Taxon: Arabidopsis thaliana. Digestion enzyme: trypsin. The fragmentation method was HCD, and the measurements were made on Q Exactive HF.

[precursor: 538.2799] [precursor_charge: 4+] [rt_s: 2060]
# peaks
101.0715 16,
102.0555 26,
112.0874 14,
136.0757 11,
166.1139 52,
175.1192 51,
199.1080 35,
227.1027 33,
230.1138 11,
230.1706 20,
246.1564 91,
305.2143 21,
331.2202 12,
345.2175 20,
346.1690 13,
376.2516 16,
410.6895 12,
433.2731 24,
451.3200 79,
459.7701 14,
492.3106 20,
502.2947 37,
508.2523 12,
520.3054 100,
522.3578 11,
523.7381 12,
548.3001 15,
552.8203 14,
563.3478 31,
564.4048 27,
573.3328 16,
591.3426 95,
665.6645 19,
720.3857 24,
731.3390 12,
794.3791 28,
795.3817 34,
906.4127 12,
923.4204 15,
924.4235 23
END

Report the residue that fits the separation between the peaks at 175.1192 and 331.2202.
The gap amounts to 156.1010; the matching residue is arginine (R) at residue mass 156.1011.

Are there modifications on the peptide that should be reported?
Yes, it has a TMTpro tag on the N-terminus.

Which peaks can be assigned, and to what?
175.1192: y1 +R
331.2202: y2 +R
166.1139: y2++
346.1690: y5++ +MND
410.6895: y6++ +E
523.7381: y8++ +PE
731.3390: y12++
345.2175: b3++ +[+304.2071]-RID
459.7701: b5++ +TQ
552.8203: b7++ +VS
101.0715: immonium Q
102.0555: immonium E
112.0874: immonium R-NH3
305.2143: intact tag

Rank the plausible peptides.
[+304.2071]-RIDTQVSPEEMNDRR, 99%
Probable co-eluting peptide: [+304.2071]-AGSAPEGTQFDAR, charge 3, m/z 537.61; its peaks: y2 246.1564, b2 433.2731, y4 508.2523, b3 520.3054, b4 591.3426, y7 794.3791, y8 923.4204